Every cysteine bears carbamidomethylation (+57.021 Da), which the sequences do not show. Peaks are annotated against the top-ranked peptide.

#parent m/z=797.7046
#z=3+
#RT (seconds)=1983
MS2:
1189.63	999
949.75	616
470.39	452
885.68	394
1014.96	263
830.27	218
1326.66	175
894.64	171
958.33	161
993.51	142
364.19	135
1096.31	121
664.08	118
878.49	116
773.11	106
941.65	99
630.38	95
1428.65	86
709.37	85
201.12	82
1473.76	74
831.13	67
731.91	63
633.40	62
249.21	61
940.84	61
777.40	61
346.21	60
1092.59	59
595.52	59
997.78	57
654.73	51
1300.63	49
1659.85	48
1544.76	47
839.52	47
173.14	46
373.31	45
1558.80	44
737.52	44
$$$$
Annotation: a2 (173.14), b2 (201.12), b3-H2O (346.21), b3 (364.19), y3 (373.31), y4 (470.39), y10++ (595.52), y5 (630.38), y11++ (664.08), y12++ (737.52), y13++ (773.11), y6 (777.40), y14++ (830.27), y7 (878.49), y16++ (958.33), y8 (993.51), y17++ (1014.96), y9 (1092.59), y18++ (1096.31), y10 (1189.63), y11 (1326.66), y12 (1473.76), y13 (1544.76)
Top candidate: EAYLQQNAFHPVDTFCPPEK
Match confidence: 99%
Could also be: -
PTMs: only the fixed ones; Formula: C108H155N27O33S; Precursor mass error: -3.4 ppm; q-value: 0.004; Neutral mass: 2390.092 Da

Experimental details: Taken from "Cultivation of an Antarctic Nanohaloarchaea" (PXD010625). Sample conditions: run type: fraction series; organism: Candidatus Nanohaloarchaeum antarcticus with Halorubrum lacusprofundi (enrichment co-culture); material: cells (whole cell protein extract); extract: SDS-PAGE gel slice, in-gel trypsin digest; fraction: gel slice 95-175 kDa. The proteins had been digested by trypsin. Instrument: Orbitrap Fusion Lumos. Fragments were measured at unit resolution, so match them within 0.5 m/z.